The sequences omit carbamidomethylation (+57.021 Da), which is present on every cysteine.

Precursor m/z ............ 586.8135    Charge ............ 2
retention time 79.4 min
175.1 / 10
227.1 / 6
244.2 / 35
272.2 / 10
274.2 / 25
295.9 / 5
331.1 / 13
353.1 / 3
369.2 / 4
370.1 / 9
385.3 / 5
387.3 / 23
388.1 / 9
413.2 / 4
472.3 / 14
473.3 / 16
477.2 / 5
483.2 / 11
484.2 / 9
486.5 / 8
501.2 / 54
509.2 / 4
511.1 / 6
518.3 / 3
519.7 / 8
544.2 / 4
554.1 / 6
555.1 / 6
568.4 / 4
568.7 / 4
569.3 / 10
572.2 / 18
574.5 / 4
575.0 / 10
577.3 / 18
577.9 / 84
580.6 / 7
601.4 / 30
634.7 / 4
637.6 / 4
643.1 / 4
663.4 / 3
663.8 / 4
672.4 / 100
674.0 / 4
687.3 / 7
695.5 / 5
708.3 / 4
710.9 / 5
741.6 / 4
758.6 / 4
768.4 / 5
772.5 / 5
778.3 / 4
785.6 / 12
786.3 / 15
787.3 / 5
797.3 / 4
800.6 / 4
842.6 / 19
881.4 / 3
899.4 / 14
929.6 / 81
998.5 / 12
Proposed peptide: DQSGIADVLVR
Certainty: confident
Formula: C49H85N15O18
Precursor error: -6.2 ppm
Explained intensity: 73%
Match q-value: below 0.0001
Protein's organism: Prymnesium parvum
Residues the ladder does not order: D1-Q2
Marked peaks: y1 (175.1); b2-NH3 (227.1); b2 (244.2); y2 (274.2); b3 (331.1); y3-H2O (369.2); b4-H2O (370.1); y3 (387.3); a5 (473.3); b5-H2O (483.2); b5 (501.2); b6 (572.2); precursor-H2O++ (577.9); y5 (601.4); y6 (672.4); b7 (687.3); b8-H2O (768.4); y7 (785.6); b8 (786.3); b8 isotope (787.3); y8 (842.6); b9-H2O (881.4); b9 (899.4); y9 (929.6); b10 (998.5)

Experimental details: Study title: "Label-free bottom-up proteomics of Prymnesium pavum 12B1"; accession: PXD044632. The sample under study is from Prymnesium parvum. Sample details: strain: 12B1; material: lyophilized cell pellet; extract: tryptic peptides (urea/SDS lysate). The enzyme used for digestion was trypsin. Fragmentation by CID; spectra measured on Orbitrap Fusion. Fragments were measured at unit resolution, so match them within 0.5 m/z.